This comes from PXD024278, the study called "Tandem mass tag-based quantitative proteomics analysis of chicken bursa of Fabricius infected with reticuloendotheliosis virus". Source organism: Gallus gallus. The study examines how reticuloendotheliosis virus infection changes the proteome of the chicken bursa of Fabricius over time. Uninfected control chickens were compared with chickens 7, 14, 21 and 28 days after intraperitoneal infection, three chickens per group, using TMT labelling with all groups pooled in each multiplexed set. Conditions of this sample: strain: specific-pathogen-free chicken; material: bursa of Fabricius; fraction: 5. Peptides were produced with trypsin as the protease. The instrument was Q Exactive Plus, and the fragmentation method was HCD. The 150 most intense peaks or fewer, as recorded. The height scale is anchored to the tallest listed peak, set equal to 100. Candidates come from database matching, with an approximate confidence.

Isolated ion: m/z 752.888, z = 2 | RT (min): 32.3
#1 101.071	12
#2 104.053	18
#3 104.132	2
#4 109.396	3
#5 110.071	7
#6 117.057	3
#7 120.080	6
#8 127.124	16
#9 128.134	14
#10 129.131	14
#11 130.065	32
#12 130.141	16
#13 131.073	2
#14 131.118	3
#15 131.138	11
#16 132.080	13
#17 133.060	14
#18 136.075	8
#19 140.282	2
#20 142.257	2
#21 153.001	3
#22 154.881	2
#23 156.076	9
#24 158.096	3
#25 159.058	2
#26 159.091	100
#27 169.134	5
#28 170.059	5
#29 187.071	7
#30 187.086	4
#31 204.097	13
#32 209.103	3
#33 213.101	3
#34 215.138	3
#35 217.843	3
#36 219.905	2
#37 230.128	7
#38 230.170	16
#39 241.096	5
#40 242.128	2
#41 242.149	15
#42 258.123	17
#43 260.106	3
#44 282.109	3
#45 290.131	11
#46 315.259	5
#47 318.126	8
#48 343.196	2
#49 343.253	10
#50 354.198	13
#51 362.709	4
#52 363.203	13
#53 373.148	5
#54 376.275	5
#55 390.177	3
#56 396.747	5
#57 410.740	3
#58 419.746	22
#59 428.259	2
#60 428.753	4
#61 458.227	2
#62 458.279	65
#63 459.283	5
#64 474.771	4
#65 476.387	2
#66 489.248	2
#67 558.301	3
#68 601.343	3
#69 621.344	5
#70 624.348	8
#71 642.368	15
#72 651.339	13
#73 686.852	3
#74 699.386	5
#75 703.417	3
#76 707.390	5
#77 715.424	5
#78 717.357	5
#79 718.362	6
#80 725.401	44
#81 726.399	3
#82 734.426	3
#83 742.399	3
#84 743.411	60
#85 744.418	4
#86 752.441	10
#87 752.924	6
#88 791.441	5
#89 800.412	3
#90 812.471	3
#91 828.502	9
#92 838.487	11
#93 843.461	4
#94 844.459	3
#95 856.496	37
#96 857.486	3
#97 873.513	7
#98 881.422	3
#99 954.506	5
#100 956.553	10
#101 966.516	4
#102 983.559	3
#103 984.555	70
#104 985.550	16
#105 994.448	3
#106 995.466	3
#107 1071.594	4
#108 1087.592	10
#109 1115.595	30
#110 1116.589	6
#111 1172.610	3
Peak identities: 101.071 is imm Q; 104.053 is imm M; 127.124 is tag reporter; 128.134 is tag reporter; 129.131 is tag reporter; 130.141 is tag reporter; 131.138 is tag reporter; 133.060 is y1; 159.091 is imm W; 187.071 is y2-NH3; 204.097 is y2; 215.138 is internal TL; 230.128 is internal WA-CO; 230.170 is whole tag; 242.149 is internal LQ; 258.123 is internal WA; 260.106 is internal QM; 290.131 is internal MW-CO; 315.259 is a1; 318.126 is internal MW; 343.196 is internal TLQ; 343.253 is b1; 373.148 is y3-NH3; 390.177 is y3; 458.279 is b2; 459.283 is b2 isotope; 624.348 is b4-H2O; 642.368 is b4; 725.401 is b5-H2O; 726.399 is b5-H2O isotope; 743.411 is b5; 744.418 is b5 isotope; 828.502 is a6; 838.487 is b6-H2O; 856.496 is b6; 956.553 is a7; 984.555 is b7; 985.550 is b7 isotope; 1115.595 is b8
Proposed peptides:
* [TMT6plex]-IDPSTLQMWAN, 99%
Modified residues: a TMT 6/10/11-plex tag on the N-terminus | Elemental formula: C64[13C]4H106N15[15N]O20S | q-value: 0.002 | Protein's organism: Gallus gallus | Cleavage: one end was not made by the enzyme | Residues the ladder does not order: P3-S4